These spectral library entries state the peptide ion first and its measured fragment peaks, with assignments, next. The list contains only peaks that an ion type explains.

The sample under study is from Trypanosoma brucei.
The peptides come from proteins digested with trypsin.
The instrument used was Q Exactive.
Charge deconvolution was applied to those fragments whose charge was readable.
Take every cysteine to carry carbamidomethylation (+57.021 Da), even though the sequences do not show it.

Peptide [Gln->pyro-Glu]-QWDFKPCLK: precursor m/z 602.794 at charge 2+
[120.08] 50 = Imm-F;
[129.10] 73 = y1-H2O;
[130.09] 16 = y1-NH3;
[133.04] 3 = Imm-C(cam);
[147.11] 25 = y1;
[159.09] 8 = Imm-W;
[230.10] 3 = int. PC-CO;
[258.09] 20 = int. PC;
[260.20] 10 = y2;
[270.12] 24 = a2;
[276.17] 8 = int. FK;
[280.11] 6 = b2-H2O;
[298.12] 20 = b2;
[371.18] 11 = int. PCL;
[396.73] 6 = y6^2;
[413.15] 28 = b3;
[420.23] 9 = y3;
[454.24] 9 = y7^2;
[499.27] 6 = y4-H2O;
[517.28] 100 = y4;
[645.37] 26 = y5;
[792.45] 11 = y6;
[907.47] 13 = y7;
[1204.58] 60 = precursor
How sure: confident